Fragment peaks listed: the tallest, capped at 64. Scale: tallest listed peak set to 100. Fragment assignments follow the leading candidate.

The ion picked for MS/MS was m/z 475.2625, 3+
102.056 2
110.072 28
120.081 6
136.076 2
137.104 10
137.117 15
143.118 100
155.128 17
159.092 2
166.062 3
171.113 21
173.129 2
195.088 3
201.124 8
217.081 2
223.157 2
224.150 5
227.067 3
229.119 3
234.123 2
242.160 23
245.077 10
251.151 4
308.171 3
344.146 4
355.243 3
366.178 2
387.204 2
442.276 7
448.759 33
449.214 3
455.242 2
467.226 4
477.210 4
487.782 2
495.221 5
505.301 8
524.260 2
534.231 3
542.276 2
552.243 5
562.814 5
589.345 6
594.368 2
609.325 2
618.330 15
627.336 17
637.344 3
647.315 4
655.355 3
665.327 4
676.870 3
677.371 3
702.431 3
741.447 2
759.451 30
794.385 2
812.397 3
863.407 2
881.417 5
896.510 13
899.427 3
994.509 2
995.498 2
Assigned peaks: 102.06 imm E, 110.07 imm H, 120.08 imm F, 137.12 y(1)-18, 143.12 a(2), 155.13 y(1), 171.11 b(2), 173.13 int. SL-28, 195.09 int. HG, 201.12 int. SL, 217.08 int. ED-28, 223.16 int. IH-28, 224.15 y(2)-18, 227.07 int. ED-18, 229.12 int. VE, 242.16 y(2), 245.08 int. ED, 251.15 int. IH, 308.17 int. IHG, 344.15 int. VED, 355.24 y(3), 366.18 int. DIH, 442.28 y(4), 448.76 y(8)^2, 455.24 int. HGLF, 495.22 int. EDIH, 505.30 y(9)^2, 562.81 y(10)^2, 589.35 y(5), 618.33 y(11)-18^2, 627.34 y(11)^2, 647.32 b(6)-18, 665.33 b(6), 676.87 y(12)^2, 677.37 y(12)^2+i, 702.43 y(6), 741.45 y(7)-18, 759.45 y(7), 896.51 y(8)
Sequence: AVEDIHGLFSLSK(+8)
Match confidence: very strong
Next best: nothing close
Formula: C58[13C]6H102N14[15N]2O20
Calculated monoisotopic mass: 1422.7598 Da
Error: +4.1 ppm
Bond coverage: 12 of 12
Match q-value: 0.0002
Protein: Eukaryotic translation initiation factor 3 subunit A (EIF3A, Q14152)
Order not fixed by the main ion series: none

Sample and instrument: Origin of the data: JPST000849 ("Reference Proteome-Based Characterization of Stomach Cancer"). The material is from Homo sapiens. Conditions of this sample: strain: SNU-16; material: cells; health: stomach cancer; fraction: fraction 6. Proteins were cut into peptides with trypsin. MS instrument: Q Exactive | fragmentation: HCD.